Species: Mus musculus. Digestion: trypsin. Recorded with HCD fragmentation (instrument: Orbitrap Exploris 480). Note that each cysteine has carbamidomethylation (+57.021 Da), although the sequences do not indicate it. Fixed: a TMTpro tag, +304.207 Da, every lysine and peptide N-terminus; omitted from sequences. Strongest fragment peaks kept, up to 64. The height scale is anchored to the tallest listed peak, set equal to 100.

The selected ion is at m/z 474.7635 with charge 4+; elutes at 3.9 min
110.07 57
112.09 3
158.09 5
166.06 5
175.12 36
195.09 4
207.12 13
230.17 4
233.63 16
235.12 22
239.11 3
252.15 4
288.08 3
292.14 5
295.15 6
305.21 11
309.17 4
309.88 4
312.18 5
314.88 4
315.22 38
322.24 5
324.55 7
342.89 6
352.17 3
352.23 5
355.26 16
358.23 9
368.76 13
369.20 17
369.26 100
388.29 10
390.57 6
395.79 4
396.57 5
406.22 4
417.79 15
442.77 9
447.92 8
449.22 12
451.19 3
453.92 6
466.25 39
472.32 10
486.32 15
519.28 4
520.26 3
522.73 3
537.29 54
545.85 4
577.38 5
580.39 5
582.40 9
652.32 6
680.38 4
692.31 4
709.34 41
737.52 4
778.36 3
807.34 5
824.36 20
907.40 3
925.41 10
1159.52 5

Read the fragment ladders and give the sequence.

With m/z 474.7635 and charge 4+, the precursor has a neutral mass of 1895.025 Da.

The y ladder begins at 19.018 (water plus a proton) and is read from the C-terminus:
y1 175.12: +156.10 = R
y2 312.18: +137.06 = H
y3 369.20: +57.02 = G
y4 466.25: +97.05 = P
y5 537.29: +71.04 = A
y6 652.32: +115.03 = D
y7 709.34: +57.02 = G
y8 824.36: +115.02 = tentatively D
y9 925.41: +101.05 = T
y11 1159.52: +234.11 = possibly A + Y, or F + S, or H + P
The whole peptide (MH+) lies 736.51 above the last y ion, matching K(+304.21) with the terminal +304.21

Combined: K(234.11 Da)T(115.02 Da)GDAPGHR. These steps give only the mass of each gap.

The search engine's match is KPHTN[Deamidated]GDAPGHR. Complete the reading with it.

234.11 Da is PH, whose residues add up to 234.112.
115.02 Da is N[Deamidated], whose residues add up to 115.027.
Calculated mass 1895.026 Da; observed 1895.025 Da.

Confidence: firm
Peak annotations: 110.07: Imm-H; 112.09: Imm-R-NH3; 158.09: y1-NH3; 175.12: y1; 195.09: int GH; 207.12: int PH-CO; 233.63: y4^2+; 235.12: int PH; 239.11: int HT; 288.08: int N[Deamidated]GD; 292.14: int PGH; 295.15: y2-NH3; 305.21: tag ion; 312.18: y2; 324.55: b3^3+; 352.17: y3-NH3; 358.23: b4^3+; 369.20: y3; 369.26: b1^2+; 396.57: b5^3+; 417.79: b2^2+; 449.22: y4-NH3; 451.19: int PHTN[Deamidated]; 453.92: b7^3+; 466.25: y4; 486.32: b3^2+; 520.26: y5-NH3; 522.73: y10-H2O^2+; 537.29: y5; 652.32: y6; 680.38: b7^2+; 692.31: y7-NH3; 709.34: y7; 737.52: b1; 807.34: y8-NH3; 824.36: y8; 907.40: y9-H2O; 925.41: y9; 1159.52: y11